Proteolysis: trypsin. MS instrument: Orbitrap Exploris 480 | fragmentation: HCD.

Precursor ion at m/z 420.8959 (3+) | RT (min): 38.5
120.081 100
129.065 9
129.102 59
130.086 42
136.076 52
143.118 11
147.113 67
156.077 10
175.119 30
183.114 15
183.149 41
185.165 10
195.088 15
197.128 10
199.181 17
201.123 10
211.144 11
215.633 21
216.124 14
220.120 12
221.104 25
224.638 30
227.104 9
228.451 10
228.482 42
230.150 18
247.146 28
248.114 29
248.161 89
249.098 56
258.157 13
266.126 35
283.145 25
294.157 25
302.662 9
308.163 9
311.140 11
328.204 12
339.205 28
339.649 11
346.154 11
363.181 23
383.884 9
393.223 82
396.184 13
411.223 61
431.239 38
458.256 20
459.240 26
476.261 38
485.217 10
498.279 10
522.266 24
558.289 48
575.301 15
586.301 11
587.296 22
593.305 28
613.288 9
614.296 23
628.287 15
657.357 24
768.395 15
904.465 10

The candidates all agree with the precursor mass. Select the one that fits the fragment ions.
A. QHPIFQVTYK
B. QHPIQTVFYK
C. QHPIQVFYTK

Option C.

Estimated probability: 0.99
Explained peaks:
  120.08 immonium F
  248.16 y2+
  147.11 y1+
  411.22 y3+
  129.10 y1-H2O+
  249.10 b2-NH3+
  136.08 immonium Y
  558.29 y4+
  130.09 y1-NH3+
  183.15 int(PI-CO)
  476.26 b4+
  266.13 b2+
  248.11 b2-H2O+
  339.21 int(PIQ)
  459.24 b4-NH3+
  283.15 int(FY-CO)
  657.36 y5+
  363.18 b3+
  587.30 b5-NH3+
  458.26 b4-H2O+
  230.15 y2-H2O+
  768.40 y6-NH3+
  346.15 b3-NH3+
  211.14 int(PI)
  311.14 int(FY)
  586.30 b5-H2O+
  498.28 y8++
  302.66 b5++